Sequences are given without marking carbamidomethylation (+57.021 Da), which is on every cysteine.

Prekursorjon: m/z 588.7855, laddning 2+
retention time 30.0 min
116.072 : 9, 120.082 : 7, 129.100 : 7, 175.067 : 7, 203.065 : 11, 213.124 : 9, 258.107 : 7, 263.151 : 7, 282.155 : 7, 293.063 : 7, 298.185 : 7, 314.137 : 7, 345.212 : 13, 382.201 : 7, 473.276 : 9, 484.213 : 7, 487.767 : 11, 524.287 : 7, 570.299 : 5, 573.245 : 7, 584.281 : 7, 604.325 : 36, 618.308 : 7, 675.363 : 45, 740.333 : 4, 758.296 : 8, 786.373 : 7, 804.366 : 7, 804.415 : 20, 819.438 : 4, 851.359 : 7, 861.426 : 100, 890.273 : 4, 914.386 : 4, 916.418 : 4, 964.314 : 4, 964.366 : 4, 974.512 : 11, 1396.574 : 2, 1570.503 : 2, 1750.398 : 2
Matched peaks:
y4+	473.276
y5+	604.325
y6+	675.363
y7+	804.415
y8+	861.426
y9+	974.512
y9++	487.767
b2+	203.065
b6+	573.245
b5-H2O+	484.213
int. GEA	258.107
Peptide candidates:
#1 SDLGEAMQGIR (prob. 99%)
Formula: C47H81N15O18S
Mass error: -3.4 ppm
Residues whose order the peaks leave open: S1-D2, Q8-R11

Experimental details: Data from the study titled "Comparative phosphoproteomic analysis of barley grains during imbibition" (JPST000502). Digestion of the proteins employed trypsin. MS used: TripleTOF 5600.